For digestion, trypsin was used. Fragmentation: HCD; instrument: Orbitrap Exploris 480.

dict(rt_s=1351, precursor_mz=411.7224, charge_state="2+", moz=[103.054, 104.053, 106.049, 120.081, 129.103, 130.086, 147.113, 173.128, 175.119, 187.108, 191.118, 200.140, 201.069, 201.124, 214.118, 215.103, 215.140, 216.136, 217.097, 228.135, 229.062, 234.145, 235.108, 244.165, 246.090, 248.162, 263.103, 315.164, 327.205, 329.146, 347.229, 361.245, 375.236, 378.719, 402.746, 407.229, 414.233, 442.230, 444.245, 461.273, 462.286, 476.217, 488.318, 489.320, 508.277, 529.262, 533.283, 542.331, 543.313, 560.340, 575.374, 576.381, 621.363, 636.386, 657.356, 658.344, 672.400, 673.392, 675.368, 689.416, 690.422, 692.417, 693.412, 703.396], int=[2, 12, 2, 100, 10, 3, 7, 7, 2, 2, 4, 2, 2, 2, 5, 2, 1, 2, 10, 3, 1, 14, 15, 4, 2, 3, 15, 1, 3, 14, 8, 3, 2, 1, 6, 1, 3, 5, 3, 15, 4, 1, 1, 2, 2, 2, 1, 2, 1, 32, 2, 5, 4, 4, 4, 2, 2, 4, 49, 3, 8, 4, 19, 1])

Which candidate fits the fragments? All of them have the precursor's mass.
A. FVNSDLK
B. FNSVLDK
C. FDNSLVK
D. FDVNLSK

D (FDVNLSK).

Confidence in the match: 99%
What each peak is:
m/z 120.081: immonium F
m/z 129.103: y1-H2O
m/z 130.086: y1-NH3
m/z 147.113: y1
m/z 173.128: int. LS-CO
m/z 187.108: int. DV-CO
m/z 200.140: int. NL-CO
m/z 201.124: int. LS
m/z 214.118: int. VN
m/z 215.103: int. DV
m/z 216.136: y2-H2O
m/z 228.135: int. NL
m/z 234.145: y2
m/z 235.108: a2
m/z 263.103: b2
m/z 315.164: int. NLS
m/z 327.205: int. VNL
m/z 329.146: int. DVN
m/z 347.229: y3
m/z 414.233: int. VNLS
m/z 442.230: int. DVNL
m/z 444.245: y4-NH3
m/z 461.273: y4
m/z 476.217: b4
m/z 542.331: y5-H2O
m/z 543.313: y5-NH3
m/z 560.340: y5
m/z 657.356: y6-H2O
m/z 658.344: y6-NH3
m/z 675.368: y6